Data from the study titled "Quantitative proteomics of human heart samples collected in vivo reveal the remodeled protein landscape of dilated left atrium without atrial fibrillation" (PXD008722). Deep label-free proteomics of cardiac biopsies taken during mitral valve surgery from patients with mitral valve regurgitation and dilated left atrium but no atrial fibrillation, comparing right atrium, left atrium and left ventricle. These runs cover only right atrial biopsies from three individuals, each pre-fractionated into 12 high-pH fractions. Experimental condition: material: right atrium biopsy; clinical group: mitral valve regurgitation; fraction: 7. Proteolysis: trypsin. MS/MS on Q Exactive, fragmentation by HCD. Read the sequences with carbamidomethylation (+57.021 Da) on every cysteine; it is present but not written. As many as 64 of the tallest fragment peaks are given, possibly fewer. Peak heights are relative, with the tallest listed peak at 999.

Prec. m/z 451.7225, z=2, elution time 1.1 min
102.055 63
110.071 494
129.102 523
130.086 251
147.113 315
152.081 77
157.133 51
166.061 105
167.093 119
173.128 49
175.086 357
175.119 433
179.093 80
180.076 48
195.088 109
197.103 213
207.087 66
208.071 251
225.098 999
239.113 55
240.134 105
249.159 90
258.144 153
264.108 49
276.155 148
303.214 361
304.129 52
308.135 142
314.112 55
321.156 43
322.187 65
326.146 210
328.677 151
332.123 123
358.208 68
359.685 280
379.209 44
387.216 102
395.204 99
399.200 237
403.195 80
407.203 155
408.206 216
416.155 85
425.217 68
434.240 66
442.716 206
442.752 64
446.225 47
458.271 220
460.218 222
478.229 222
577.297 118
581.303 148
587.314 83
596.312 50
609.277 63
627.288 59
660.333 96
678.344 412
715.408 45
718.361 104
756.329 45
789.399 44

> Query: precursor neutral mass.
The expression (m/z − 1.00728) × 2 evaluates to 901.430 Da.

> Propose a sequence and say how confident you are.
SHTVW(ox)EK, probability 90%

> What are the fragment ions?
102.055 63 immonium E
110.071 494 immonium H
129.102 523 y1-H2O
130.086 251 y1-NH3
147.113 315 y1
152.081 77 none
157.133 51 none
166.061 105 none
167.093 119 none
173.128 49 none
175.086 357 none
175.119 433 none
179.093 80 none
180.076 48 none
195.088 109 none
197.103 213 a2
207.087 66 b2-H2O
208.071 251 none
225.098 999 b2
239.113 55 internal HT
240.134 105 none
249.159 90 none
258.144 153 y2-H2O
264.108 49 none
276.155 148 y2
303.214 361 none
304.129 52 internal W(ox)E-CO
308.135 142 b3-H2O
314.112 55 internal W(ox)E-H2O
321.156 43 none
322.187 65 none
326.146 210 b3
328.677 151 none
332.123 123 internal W(ox)E
358.208 68 none
359.685 280 none
379.209 44 none
387.216 102 none
395.204 99 none
399.200 237 y6-H2O^2
403.195 80 internal TVW(ox)
407.203 155 b4-H2O
408.206 216 y6^2
416.155 85 none
425.217 68 b4
434.240 66 none
442.716 206 precursor-H2O^2
442.752 64 none
446.225 47 none
458.271 220 none
460.218 222 y3-H2O
478.229 222 y3
577.297 118 y4
581.303 148 none
587.314 83 none
596.312 50 none
609.277 63 b5-H2O
627.288 59 b5
660.333 96 y5-H2O
678.344 412 y5
715.408 45 none
718.361 104 none
756.329 45 b6
789.399 44 none